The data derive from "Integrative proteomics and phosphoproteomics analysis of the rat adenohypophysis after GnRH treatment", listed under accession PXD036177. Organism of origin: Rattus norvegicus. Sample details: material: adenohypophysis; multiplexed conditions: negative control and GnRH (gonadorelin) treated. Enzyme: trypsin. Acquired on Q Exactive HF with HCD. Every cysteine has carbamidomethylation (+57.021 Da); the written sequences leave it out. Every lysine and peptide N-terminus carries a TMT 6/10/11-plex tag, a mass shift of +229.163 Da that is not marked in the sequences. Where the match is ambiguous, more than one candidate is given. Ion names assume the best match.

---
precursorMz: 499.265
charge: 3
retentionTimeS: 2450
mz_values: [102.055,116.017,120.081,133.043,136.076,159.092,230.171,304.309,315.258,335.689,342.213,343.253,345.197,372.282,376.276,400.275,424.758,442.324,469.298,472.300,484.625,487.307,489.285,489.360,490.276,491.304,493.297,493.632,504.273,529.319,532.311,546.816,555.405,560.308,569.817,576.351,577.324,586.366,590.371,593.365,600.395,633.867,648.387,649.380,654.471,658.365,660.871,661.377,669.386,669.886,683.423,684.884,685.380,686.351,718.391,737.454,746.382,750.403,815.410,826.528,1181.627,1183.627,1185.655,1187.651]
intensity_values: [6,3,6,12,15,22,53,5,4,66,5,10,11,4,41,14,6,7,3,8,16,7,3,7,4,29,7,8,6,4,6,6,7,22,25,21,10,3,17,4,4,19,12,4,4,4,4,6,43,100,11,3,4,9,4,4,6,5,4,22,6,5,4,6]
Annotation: 376.28 (y1 +K) | 491.30 (y2 +D) | 590.37 (y3 +V) | 750.40 (y4 +C) | 400.28 (b2 +GI) | 560.31 (b3 +C) | 746.38 (b4 +W) | 372.28 (a2) | 532.31 (a3) | 718.39 (a4) | 133.04 (imm. C(cam)) | 159.09 (imm. W) | 230.17 (intact tag)
Putative peptide: GICWCVDK
Confidence: very high
Molecular formula: C60[13C]8H108N14[15N]2O17S2
Share of listed intensity explained: 29%
Species: Rattus norvegicus